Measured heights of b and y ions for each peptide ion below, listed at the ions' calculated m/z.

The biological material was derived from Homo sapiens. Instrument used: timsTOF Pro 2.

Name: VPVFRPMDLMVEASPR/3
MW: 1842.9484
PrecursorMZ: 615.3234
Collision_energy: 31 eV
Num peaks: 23
272.172 64 y_2
359.204 303 y_3
430.241 999 y_4
471.747 516 b_8²⁺
528.289 174 b_9²⁺
559.283 728 y_5
593.809 168 b_10²⁺
599.366 71 b_5
643.343 541 b_11²⁺
658.352 896 y_6
701.352 354 y_12²⁺
774.887 786 y_13²⁺
789.392 264 y_7
824.421 696 y_14²⁺
872.947 374 y_15²⁺
902.476 329 y_8
942.487 277 b_8
1017.503 290 y_9
1055.571 64 b_9
1148.544 187 y_10
1186.611 64 b_10
1245.597 142 y_11
1285.680 213 b_11

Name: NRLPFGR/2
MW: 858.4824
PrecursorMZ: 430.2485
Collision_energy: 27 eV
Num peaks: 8
271.151 396 b_2
379.209 324 y_3
384.235 331 b_3
476.262 999 y_4
481.288 409 b_4
589.346 564 y_5
628.357 143 b_5
685.378 246 b_6

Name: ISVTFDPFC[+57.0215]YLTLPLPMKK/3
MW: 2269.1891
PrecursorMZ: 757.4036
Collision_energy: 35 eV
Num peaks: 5
503.301 999 y_4
713.438 819 y_6
927.570 839 y_8
986.010 440 y_16²⁺
1363.748 220 y_11

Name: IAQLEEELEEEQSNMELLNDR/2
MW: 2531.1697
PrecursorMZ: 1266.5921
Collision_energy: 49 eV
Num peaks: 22
290.146 605 y_2
313.187 464 b_3
404.189 999 y_3
517.273 838 y_4
555.314 444 b_5
630.357 696 y_5
684.356 232 b_6
759.400 242 y_6
813.399 404 b_7
890.440 262 y_7
926.483 565 b_8
1004.483 373 y_8
1055.526 212 b_9
1091.515 414 y_9
1184.568 272 b_10
1219.574 444 y_10
1313.611 111 b_11
1348.616 101 y_11
1441.669 212 b_12
1477.659 101 y_12
1606.701 111 y_13
1642.744 474 b_14

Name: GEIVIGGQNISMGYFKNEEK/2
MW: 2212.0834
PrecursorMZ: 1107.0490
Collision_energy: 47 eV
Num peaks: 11
300.155 224 b_3
399.224 958 b_4
519.241 204 y_4
626.351 979 b_7
957.468 999 y_7
1014.489 469 y_8
1232.562 550 y_10
1256.630 816 b_13
1345.646 856 y_11
1566.762 204 b_15
1587.747 693 y_13

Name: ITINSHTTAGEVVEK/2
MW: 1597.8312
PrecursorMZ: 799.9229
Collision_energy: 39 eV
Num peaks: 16
276.155 267 y_2
375.224 546 y_3
474.292 523 y_4
660.356 290 y_6
666.357 407 b_6
731.393 999 y_7
767.405 383 b_7
832.441 139 y_8
933.489 395 y_9
996.511 488 b_10
1070.548 116 y_10
1125.553 500 b_11
1157.580 290 y_11
1224.622 116 b_12
1271.623 476 y_12
1452.733 128 b_14

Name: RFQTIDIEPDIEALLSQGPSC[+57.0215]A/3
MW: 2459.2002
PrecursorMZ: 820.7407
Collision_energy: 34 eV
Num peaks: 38
250.086 72 y_2
337.118 67 y_3
381.201 128 b_6²⁺
432.235 78 b_3
434.170 343 y_4
437.743 155 b_7²⁺
491.192 999 y_5
502.264 101 b_8²⁺
533.283 116 b_4
550.790 107 b_9²⁺
608.304 128 b_10²⁺
619.250 85 y_6
646.367 166 b_5
664.846 184 b_11²⁺
706.282 381 y_7
729.367 262 b_12²⁺
761.394 143 b_6
764.886 354 b_13²⁺
819.367 128 y_8
821.428 146 b_14²⁺
874.478 334 b_7
877.970 146 b_15²⁺
921.486 76 b_16²⁺
932.451 143 y_9
1003.488 116 y_10
1003.521 340 b_8
1014.026 143 b_18²⁺
1062.552 78 b_19²⁺
1100.573 25 b_9
1106.068 63 b_20²⁺
1132.530 65 y_11
1215.600 47 b_10
1245.614 54 y_12
1328.684 128 b_11
1457.694 123 y_14
1457.727 94 b_12
1528.764 114 b_13
1641.848 45 b_14

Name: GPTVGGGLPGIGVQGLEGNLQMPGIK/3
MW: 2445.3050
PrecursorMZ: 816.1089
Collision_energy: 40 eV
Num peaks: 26
256.129 92 b_3
317.218 156 y_3
337.189 104 y_6²⁺
414.271 999 y_4
469.241 88 b_6
479.263 165 y_9²⁺
526.262 40 b_7
543.784 221 y_10²⁺
545.312 221 y_5
639.346 305 b_8
673.370 132 y_6
736.399 177 b_9
786.454 205 y_7
793.420 173 b_10
900.497 185 y_8
904.490 128 y_18²⁺
906.504 44 b_11
957.519 193 y_9
963.526 177 b_12
1062.594 52 b_13
1086.561 437 y_10
1190.653 80 b_14
1199.645 88 y_11
1247.674 233 b_15
1256.667 160 y_12
1384.725 92 y_13

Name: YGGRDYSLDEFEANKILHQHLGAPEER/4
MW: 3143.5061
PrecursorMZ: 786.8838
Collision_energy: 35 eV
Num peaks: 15
301.151 801 y_5²⁺
518.762 692 y_9²⁺
530.257 110 y_4
578.749 571 b_10²⁺
658.315 285 y_6
771.400 680 y_7
799.337 428 b_7
821.445 999 y_14²⁺
856.963 494 y_15²⁺
908.458 823 y_8
921.484 121 y_16²⁺
929.934 121 b_16²⁺
1156.491 834 b_10
1432.602 516 b_12
1617.682 340 b_14

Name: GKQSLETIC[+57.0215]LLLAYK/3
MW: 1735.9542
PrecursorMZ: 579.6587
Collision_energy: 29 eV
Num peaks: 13
310.176 478 y_2
314.182 836 b_3
381.213 999 y_3
401.214 337 b_4
494.297 402 y_4
514.298 261 b_5
607.381 630 y_5
643.341 890 b_6
720.465 706 y_6
744.389 836 b_7
840.474 521 y_14²⁺
880.496 554 y_7
993.580 586 y_8

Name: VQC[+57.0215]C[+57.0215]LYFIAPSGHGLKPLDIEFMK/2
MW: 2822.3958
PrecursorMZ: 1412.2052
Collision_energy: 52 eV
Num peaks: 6
554.264 999 y_4
667.348 363 y_5
1084.495 599 b_8
1155.533 454 b_9
1290.713 182 y_11
1668.878 200 y_15